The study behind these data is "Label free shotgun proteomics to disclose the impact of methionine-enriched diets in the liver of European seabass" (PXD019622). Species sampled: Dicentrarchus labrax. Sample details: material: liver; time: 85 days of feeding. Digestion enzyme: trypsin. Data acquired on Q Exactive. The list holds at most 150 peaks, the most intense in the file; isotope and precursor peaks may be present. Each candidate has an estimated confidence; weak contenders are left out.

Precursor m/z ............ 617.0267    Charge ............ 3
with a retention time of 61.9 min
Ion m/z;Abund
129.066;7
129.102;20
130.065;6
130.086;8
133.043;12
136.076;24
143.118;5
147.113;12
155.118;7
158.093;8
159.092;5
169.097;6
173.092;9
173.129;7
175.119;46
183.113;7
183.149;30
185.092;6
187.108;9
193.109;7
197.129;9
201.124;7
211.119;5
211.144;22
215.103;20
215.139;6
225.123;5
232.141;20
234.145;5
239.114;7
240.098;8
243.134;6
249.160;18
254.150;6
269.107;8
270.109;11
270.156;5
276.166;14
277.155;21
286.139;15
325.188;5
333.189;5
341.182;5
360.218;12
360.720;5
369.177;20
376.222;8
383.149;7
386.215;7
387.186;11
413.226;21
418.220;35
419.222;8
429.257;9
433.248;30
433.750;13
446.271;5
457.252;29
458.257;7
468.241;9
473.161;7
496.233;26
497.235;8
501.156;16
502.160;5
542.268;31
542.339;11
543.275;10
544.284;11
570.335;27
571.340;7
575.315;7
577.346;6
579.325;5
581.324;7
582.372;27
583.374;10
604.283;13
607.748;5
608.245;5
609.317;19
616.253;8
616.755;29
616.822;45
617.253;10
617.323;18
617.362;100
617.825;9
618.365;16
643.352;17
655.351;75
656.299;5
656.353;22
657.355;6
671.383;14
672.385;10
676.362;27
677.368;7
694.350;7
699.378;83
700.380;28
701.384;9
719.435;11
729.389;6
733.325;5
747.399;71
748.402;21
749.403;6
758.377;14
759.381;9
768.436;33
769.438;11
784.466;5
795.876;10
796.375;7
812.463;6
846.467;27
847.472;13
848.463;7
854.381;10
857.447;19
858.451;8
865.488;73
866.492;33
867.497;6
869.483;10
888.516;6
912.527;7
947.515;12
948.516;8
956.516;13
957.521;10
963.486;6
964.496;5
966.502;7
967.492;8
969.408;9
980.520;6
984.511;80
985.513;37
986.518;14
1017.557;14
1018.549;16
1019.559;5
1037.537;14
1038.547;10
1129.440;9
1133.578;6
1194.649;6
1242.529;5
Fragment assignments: 582.372 = b5, 129.102 = y1-H2O, 1017.557 = y9, 147.113 = y1, 360.218 = b6²⁺, 719.435 = b6, 583.374 = b5 isotope, 376.222 = y3, 130.086 = y1-NH3, 888.516 = y8, 211.119 = b2-NH3, 360.720 = b6²⁺ isotope
Peptide: RALLQHIEGLQTLQTK
Posterior probability: 90%
Alternative assignments: none close
PTMs: none
Formula: C81H141N25O24
Theoretical neutral mass: 1848.0581 Da
Precursor mass error: +0.1 ppm
Explained intensity: 6%
Backbone bonds with an ion: 6 of 15
Residues the ladder does not order: R1-Q5, G9-L13, Q14-T15
Likely also present: VDATVATELASR/2 at m/z 616.83, with 175.119 = y1, 215.103 = b2, 286.139 = b3, 333.189 = y3, 387.186 = b4, 446.271 = y4, 575.315 = y5, 676.362 = y6, 747.399 = y7, 846.467 = y8, 947.515 = y9, 1018.549 = y10, 1133.578 = y11